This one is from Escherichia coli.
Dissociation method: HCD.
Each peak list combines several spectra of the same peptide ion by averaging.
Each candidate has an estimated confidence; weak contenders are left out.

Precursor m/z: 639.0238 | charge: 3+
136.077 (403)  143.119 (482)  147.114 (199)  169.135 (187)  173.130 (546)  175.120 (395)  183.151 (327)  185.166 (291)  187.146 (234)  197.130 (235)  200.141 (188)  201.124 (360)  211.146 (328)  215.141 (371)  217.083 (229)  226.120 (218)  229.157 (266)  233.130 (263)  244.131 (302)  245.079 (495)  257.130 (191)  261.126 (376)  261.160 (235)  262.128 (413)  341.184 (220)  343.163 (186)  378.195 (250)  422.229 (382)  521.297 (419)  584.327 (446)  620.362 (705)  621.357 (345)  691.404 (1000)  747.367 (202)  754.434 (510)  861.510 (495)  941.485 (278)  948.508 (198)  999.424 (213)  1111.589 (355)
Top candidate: DELPKVMAGLGIAVVSTSK (0.99)
Molecular formula: C84H147N21O27S | Intensity explained: 39% | Protein: Small ribosomal subunit protein uS8 (rpsH, P0A7W7) | Order not shown by the fragments: D1-E2, L3-G9, S16-S18
Identified fragments: y1 at 147.114 | a2 at 217.083 | b2 at 245.079 | y4 at 422.229 | y5 at 521.297 | int. PKVMAG at 584.327 | y6 at 620.362 | y6 13C at 621.357 | y7 at 691.404 | y9 at 861.510 | b9 at 941.485 | b11 at 1111.589